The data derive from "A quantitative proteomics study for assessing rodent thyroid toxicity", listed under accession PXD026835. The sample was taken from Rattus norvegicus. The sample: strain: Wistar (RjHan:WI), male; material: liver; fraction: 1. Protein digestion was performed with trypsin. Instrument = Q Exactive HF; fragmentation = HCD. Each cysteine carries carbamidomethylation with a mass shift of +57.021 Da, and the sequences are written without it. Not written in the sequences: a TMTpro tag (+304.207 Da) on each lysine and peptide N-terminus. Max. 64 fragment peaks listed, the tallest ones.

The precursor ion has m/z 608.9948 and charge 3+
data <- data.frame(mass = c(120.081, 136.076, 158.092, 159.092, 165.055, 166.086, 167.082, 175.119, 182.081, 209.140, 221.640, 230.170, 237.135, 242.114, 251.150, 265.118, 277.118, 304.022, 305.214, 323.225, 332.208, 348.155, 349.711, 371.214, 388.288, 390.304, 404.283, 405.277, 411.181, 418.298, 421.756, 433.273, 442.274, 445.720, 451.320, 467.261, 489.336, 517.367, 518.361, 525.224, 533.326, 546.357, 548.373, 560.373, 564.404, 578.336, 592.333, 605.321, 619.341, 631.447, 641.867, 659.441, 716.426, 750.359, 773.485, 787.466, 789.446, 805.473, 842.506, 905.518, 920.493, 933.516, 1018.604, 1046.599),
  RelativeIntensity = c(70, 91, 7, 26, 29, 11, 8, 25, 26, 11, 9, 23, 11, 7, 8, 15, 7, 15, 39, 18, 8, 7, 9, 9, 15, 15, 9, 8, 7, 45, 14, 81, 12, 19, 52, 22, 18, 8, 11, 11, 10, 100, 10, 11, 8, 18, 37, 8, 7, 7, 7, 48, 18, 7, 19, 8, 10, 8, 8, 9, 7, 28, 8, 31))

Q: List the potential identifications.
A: QLLNCLHVITM[Oxidation]Y - secure

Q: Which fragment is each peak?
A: 136.076 [immonium Y], 182.081 [y1], 265.118 [y2-CH4SO], 305.214 [cleaved tag], 405.277 [a1], 411.181 [internal CLH], 433.273 [b1], 518.361 [a2], 525.224 [internal NCLH], 546.357 [b2], 592.333 [b7(2+)], 631.447 [a3], 641.867 [b8(2+)], 659.441 [b3], 773.485 [b4], 905.518 [a5], 933.516 [b5], 1018.604 [a6], 1046.599 [b6]

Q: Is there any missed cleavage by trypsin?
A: None were missed.